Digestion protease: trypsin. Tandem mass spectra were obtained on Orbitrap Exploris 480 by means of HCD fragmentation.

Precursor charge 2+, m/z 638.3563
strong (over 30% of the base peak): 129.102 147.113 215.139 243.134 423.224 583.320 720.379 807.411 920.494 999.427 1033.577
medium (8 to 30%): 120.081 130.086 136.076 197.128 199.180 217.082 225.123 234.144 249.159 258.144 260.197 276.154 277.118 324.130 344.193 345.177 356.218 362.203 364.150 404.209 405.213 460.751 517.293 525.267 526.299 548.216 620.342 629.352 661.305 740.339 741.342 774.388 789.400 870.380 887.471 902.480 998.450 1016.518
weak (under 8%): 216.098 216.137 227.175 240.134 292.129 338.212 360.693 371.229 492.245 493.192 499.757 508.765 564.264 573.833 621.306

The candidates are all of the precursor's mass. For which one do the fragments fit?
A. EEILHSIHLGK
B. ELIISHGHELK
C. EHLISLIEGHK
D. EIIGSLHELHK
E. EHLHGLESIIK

B, that is, ELIISHGHELK. b and y ions with a match: 2 for A, 18 for B, 3 for C, 9 for D and 5 for E.

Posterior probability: 99%
Explained peaks: b(2) at 243.134, y(1)-H2O at 129.102, a(2) at 215.139, y(7) at 807.411, y(8) at 920.494, y(1) at 147.113, y(9) at 1033.577, y(5) at 583.320, y(6) at 720.379, b(3) at 356.218, precursor-H2O++ at 629.352, y(2) at 260.197, y(8)++ at 460.751, y(1)-NH3 at 130.086, y(9)++ at 517.293, y(7)++ at 404.209, internal-LI-CO at 199.180, b(2)-H2O at 225.123, b(9) at 1016.518, b(8) at 887.471, y(4) at 526.299, internal-GHE at 324.130, y(7)-H2O at 789.400, y(8)-H2O at 902.480, b(9)-H2O++ at 499.757, y(6)++ at 360.693, internal-LI at 227.175, b(9)++ at 508.765, y(10)++ at 573.833, y(3)-H2O at 371.229